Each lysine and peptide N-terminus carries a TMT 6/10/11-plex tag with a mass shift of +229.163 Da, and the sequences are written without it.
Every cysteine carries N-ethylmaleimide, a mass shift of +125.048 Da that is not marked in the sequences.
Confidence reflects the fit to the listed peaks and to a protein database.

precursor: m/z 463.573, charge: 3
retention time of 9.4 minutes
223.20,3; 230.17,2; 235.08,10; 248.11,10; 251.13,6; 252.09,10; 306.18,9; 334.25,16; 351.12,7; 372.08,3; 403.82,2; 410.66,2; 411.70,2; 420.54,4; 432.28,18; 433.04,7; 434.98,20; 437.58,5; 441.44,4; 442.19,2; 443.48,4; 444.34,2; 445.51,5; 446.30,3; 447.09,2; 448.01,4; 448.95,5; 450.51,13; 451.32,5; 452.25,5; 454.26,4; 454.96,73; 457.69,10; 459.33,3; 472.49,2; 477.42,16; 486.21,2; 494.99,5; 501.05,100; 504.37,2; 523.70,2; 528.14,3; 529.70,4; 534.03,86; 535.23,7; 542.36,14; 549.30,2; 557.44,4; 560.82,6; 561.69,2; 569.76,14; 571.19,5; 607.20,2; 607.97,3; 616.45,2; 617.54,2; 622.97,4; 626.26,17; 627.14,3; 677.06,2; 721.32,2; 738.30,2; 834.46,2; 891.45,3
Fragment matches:
| m/z | ion |
|---|---|
| 306.18 | y(2) |
| 434.98 | y(3) |
| 549.30 | y(4) |
| 454.96 | y(7)^2 |
| 542.36 | b(7)^2 |
| 607.97 | b(8)^2 |
| 457.69 | parent-H2O^3 |
Best candidate: HLTMQNEMR (confidence 0.85) or something unlisted (confidence 0.15)
Elemental formula: C54[13C]4H98N17[15N]O17S2; Calculated monoisotopic mass: 1387.6903 Da; Intensity explained: 22%; Bonds covered: 5 of 8; Taxon: Mus musculus; Order not shown by the fragments: H1-L2, T3-Q5

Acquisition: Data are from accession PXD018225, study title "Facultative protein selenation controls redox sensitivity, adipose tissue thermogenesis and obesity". The sample derives from Mus musculus. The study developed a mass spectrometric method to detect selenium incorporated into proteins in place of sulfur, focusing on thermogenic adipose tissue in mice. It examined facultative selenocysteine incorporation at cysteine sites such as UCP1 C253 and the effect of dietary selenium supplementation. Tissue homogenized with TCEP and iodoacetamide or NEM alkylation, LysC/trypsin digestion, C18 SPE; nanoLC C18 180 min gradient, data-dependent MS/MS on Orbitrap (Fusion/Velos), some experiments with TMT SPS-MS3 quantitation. Cleavage enzyme: trypsin. The spectra come from LTQ Orbitrap Velos, and fragmentation was by CID. Fragment m/z values are accurate only to about 0.5.